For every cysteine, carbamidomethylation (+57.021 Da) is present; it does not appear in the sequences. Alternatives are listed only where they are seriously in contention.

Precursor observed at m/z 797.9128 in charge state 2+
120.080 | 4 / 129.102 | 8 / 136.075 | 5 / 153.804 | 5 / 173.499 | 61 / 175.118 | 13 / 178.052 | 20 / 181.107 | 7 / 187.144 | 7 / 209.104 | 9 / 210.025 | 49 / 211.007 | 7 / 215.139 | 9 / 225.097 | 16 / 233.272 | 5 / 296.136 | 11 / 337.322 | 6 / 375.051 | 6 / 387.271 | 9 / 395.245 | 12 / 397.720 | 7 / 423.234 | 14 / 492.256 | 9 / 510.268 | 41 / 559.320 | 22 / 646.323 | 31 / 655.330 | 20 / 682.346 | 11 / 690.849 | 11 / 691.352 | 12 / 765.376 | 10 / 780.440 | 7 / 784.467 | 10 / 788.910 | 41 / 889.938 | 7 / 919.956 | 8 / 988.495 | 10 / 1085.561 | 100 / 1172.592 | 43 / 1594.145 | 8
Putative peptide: TLAHSPNLSDGDLVR
Confidence: confident
Modifications: none
Molecular formula: C67H111N21O24
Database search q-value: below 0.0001
Source protein: Interferon-induced very large GTPase 1 (Gvin1, Q80SU7)
Residues: 169-183
Neutral mass: 1593.811 Da
Assignments:
* 175.118 = y1
* 181.107 = int(AH-CO)
* 187.144 = a2
* 209.104 = int(AH)
* 215.139 = b2
* 225.097 = int(HS)
* 296.136 = int(AHS)
* 387.271 = y3
* 423.234 = b4
* 492.256 = b5-H2O
* 510.268 = b5
* 559.320 = y5
* 646.323 = y12-H2O 2+
* 655.330 = y12 2+
* 690.849 = y13 2+
* 691.352 = y13 2+ isotope
* 788.910 = p-H2O 2+
* 988.495 = y9
* 1085.561 = y10
* 1172.592 = y11

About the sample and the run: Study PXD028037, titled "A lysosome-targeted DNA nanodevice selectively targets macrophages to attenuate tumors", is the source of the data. Sample organism: Mus musculus. The protein sample was treated with trypsin for digestion. The fragmentation method was HCD, and the measurements were made on Orbitrap Fusion Lumos.